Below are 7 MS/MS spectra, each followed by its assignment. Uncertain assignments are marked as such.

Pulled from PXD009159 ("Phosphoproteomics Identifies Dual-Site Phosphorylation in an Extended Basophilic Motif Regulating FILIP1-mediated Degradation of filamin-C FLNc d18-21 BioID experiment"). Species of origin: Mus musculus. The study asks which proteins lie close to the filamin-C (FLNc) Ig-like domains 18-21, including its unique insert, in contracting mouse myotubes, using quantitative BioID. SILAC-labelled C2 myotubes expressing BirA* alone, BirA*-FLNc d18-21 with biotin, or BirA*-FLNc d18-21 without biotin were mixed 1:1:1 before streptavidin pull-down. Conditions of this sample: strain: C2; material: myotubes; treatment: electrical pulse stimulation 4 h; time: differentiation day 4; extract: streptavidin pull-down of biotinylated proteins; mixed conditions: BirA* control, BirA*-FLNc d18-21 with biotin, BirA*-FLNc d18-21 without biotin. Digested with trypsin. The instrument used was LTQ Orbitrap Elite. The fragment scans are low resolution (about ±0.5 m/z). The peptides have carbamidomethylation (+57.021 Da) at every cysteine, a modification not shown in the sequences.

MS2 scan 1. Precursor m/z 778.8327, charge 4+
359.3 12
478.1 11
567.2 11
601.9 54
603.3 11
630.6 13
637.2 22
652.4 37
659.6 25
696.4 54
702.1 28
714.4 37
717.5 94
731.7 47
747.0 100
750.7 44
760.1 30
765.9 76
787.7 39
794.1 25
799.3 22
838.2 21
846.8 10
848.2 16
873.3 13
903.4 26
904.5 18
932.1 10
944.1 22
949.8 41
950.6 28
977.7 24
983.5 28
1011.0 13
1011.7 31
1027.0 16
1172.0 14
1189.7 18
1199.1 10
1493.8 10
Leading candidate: EHNDSKDQSDRQDHQSSQSGEPESQEK
Reliability: 0.90
Fragment annotation: y6 = 717.5 | y25(3+) = 949.8 | y8 = 903.4 | b21(3+) = 799.3 | y8+i = 904.5 | b21-18(2+) = 1189.7 | y23(3+) = 873.3 | y6(2+) = 359.3 | y11(2+) or y5-17 = 603.3 | b4-18 or b8(2+) = 478.1 | b14(2+) = 846.8

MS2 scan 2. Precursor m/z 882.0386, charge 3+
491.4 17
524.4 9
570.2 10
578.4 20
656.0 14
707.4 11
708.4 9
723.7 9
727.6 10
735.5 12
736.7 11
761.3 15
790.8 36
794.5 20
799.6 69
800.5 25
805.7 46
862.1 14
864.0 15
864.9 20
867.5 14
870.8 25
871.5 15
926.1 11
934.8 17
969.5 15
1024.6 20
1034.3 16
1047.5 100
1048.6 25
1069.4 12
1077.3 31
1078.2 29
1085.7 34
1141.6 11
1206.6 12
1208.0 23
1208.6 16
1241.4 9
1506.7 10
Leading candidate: TEDEGKVQHNGNCQPNEESPCSK
Reliability: 0.90
Fragment annotation: y9 = 1047.5 | b14(2+) = 799.6 | y21(3+) = 805.7 | y19(2+) = 1085.7 | b19(2+) = 1077.3 | y9+i = 1048.6 | y5 = 578.4 | b9 = 1024.6 | y4 = 491.4 | b18(2+) = 1034.3 | b17(2+) = 969.5 | b13(2+) = 735.5 | y6 = 707.4 | y13 = 1506.7 | b10(2+) = 570.2 | y9(2+) = 524.4

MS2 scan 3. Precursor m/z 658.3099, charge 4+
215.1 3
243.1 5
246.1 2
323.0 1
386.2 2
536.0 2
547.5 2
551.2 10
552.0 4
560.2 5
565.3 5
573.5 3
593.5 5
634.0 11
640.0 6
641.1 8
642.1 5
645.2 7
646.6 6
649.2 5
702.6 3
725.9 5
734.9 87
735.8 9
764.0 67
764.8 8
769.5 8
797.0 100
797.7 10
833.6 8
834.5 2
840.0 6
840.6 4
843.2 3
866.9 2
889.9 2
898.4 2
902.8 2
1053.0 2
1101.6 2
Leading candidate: LEVSPGDEQSNVETREESDEPKR
Reliability: 0.90
Fragment annotation: y21(3+) = 797.0 | y19(3+) = 734.9 | y20(3+) = 764.0 | y16(3+) = 645.2 | y22(3+) = 840.0 | b2 = 243.1 | b6-18 = 565.3 | y18(3+) = 702.6 | y9(2+) = 573.5

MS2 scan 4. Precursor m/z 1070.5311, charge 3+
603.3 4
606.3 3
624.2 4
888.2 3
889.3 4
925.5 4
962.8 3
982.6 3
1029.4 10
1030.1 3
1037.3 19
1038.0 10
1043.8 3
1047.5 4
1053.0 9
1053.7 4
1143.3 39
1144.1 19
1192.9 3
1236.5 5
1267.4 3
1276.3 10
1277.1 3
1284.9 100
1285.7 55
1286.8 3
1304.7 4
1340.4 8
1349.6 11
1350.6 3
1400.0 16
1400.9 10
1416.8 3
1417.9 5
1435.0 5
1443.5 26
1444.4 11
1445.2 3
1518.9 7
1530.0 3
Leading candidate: GPGLSTEPSVPDAQVSTRPSQSAGNADVNSKR
Reliability: 0.90
Fragment annotation: y25(2+) = 1284.9 | y22(2+) = 1143.3 | y28(2+) = 1443.5 | y20(2+) = 1037.3 | y27(2+) = 1400.0 | y26(2+) = 1349.6 | y26-18(2+) = 1340.4 | y24(2+) = 1236.5 | y5 = 603.3 | b10 = 925.5 | y23(2+) = 1192.9 | b20(2+) = 982.6 | y17(2+) = 888.2

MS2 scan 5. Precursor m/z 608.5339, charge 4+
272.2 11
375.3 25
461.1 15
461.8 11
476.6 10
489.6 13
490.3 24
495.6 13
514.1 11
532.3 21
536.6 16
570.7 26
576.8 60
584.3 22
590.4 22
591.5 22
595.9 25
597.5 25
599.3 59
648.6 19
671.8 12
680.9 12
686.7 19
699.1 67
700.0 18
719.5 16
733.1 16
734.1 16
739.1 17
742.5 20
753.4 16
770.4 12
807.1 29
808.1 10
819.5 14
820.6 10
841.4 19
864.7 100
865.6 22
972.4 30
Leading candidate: VDHVSNYRAPQESEDVDDVTR
Reliability: 0.90
Fragment annotation: b15(2+) = 864.7 | b12(2+) = 699.1 | b15(3+) = 576.8 | b14(2+) = 807.1 | y3 = 375.3 | y4 = 490.3 | b13(2+) = 742.5 | b19(3+) = 719.5 | y7 = 819.5 | b13(3+) = 495.6

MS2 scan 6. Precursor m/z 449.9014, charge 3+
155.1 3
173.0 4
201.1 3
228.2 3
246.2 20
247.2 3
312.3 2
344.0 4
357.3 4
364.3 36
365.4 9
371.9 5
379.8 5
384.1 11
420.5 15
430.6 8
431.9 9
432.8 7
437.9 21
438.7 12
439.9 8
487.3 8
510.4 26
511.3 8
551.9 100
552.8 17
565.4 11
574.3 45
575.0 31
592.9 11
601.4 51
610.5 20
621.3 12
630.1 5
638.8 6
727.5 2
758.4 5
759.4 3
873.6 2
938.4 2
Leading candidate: AEKYEHKSEVK
Reliability: 0.99
Fragment annotation: b9(2+) = 551.9 | b10(2+) = 601.4 | y9(2+) = 574.3 | y6(2+) = 364.3 | y8(2+) = 510.4 | y2 = 246.2 | b5 = 621.3 | y9-18(2+) = 565.4 | b8(2+) = 487.3 | y10(2+) = 638.8 | b6(2+) = 379.8 | b6 = 758.4 | y3-18 = 357.3 | a2 = 173.0 | b2 = 201.1 | y2-18 = 228.2 | b6+i = 759.4 | b3-17 = 312.3 | y6 = 727.5

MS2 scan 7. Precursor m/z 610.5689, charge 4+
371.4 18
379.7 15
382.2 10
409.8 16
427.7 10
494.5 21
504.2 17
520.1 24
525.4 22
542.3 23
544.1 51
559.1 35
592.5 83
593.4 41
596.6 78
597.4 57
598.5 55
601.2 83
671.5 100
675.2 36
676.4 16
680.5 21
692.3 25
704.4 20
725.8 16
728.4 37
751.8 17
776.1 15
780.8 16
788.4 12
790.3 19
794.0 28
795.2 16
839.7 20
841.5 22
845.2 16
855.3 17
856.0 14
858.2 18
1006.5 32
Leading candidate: EKAVAVHQAEALPGPSLDQWHR
Reliability: 0.70
Alternative assignments: something else, probability 0.30
Fragment annotation: y18(3+) = 671.5 | y20(3+) = 728.4 | y18(2+) = 1006.5 | b14-18(2+) = 692.3 | y5(2+) = 371.4